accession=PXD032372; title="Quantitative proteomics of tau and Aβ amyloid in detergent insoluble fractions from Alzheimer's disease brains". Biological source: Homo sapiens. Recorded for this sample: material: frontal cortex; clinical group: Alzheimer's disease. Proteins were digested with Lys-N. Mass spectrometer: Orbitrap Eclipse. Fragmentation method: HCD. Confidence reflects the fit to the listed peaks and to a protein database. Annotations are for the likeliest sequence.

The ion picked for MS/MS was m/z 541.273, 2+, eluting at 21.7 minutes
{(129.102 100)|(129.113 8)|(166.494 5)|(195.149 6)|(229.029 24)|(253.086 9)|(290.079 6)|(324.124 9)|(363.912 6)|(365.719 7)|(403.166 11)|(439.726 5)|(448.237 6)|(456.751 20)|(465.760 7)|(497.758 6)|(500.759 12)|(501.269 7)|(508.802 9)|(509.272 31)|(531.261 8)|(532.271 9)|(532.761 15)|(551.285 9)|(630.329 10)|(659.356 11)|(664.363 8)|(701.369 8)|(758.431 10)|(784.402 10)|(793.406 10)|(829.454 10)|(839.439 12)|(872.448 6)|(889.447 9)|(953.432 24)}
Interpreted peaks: {"y2 +M[Oxidation]S": 253.086, "y3 +A": 324.124, "y5 +KV": 551.285, "y6 +I": 664.363, "y7 +E": 793.406, "y8 +C[Carbamidomethyl]": 953.432, "b4": 531.261, "b5 +K": 659.356, "b6 +V": 758.431, "b7 +A": 829.454, "y8-CH4SO": 889.447, "parent-CH4SO++": 509.272, "parent-H2O++": 532.271, "parent-NH3++": 532.761, "int C[Carbamidomethyl]EI": 403.166}
Likeliest peptide: KC[Carbamidomethyl]EIKVAM[Oxidation]S - 99%
Modifications: carbamidomethylation on C2 and oxidation on M8
Elemental formula: C44H80N12O15S2
Calculated mass: 1080.5308 Da
Intensity explained: 40%
Cleavages seen: 7 of 8
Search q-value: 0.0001
Protein's organism: Homo sapiens
Measured neutral mass: 1080.531 Da